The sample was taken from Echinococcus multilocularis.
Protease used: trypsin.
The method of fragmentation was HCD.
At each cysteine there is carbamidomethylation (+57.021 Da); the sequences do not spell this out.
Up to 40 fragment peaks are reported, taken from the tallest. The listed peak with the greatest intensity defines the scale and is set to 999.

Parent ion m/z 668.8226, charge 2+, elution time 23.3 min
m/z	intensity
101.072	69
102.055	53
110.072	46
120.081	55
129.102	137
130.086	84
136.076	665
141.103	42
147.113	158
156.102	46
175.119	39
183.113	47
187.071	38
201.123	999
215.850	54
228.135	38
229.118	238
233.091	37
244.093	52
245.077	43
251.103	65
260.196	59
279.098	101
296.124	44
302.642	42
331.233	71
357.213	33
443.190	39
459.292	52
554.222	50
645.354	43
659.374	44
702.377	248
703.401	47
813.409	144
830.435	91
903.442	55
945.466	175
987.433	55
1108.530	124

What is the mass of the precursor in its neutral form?
It is 1335.631 Da, since (m/z − 1.00728) × 2 gives that value.

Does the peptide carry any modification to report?
No reportable modification.

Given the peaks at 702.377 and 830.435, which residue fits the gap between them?
The gap equals 128.058 and corresponds to glutamine (Q), which has a residue mass of 128.059.

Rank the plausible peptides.
1) DIYDQGGEQALK [very strong, 99%]

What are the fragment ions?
{"a2": 201.123, "immonium Y": 136.076, "y7": 702.377, "b2": 229.118, "y9": 945.466, "y1": 147.113, "y8-17": 813.409, "y1-18": 129.102, "y10": 1108.530, "YD internal": 279.098, "y8": 830.435, "y1-17": 130.086, "y3": 331.233, "immonium Q": 101.072, "YD-28 internal": 251.103, "y2": 260.196, "immonium E": 102.055, "DQ internal": 244.093, "y4": 459.292, "y6": 645.354, "GE internal": 187.071}

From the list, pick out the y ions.
y1, y2, y3, y4, y6, y7, y8, y9 and y10.

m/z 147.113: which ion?
Peak m/z 147.113 -> y1: the last residue (K), charge 1+.